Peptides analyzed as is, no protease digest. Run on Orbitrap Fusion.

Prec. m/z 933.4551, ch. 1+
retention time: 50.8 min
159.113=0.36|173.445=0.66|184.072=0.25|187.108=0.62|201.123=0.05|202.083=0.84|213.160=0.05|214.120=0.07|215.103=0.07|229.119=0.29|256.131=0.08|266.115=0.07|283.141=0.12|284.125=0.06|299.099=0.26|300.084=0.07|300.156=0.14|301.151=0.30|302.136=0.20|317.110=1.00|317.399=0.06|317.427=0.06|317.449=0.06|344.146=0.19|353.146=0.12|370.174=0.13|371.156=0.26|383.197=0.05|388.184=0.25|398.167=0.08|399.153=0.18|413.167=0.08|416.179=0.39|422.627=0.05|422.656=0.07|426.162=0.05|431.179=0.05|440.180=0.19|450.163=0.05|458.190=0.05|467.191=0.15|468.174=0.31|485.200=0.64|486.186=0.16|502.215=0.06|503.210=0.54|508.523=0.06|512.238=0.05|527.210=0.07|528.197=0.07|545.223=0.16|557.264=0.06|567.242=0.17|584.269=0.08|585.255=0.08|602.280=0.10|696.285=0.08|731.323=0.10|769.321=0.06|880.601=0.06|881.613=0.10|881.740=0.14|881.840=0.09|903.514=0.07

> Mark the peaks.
{"187.108": "b2", "301.151": "b3", "388.184": "b4", "503.210": "b5", "602.280": "b6", "731.323": "b7", "370.174": "b4-18", "371.156": "b4-17", "485.200": "b5-18", "486.186": "b5-17", "584.269": "b6-18", "585.255": "b6-17", "159.113": "a2", "284.125": "int SDV-18", "299.099": "int NSD-18", "300.156": "int VEA", "302.136": "int SDV", "317.110": "int NSD", "344.146": "int DVE", "416.179": "int VNSD", "431.179": "int SDVE"}

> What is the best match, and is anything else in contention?
* SVNSDVEAL 0.99

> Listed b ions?
b2, b3, b4, b5, b6 and b7.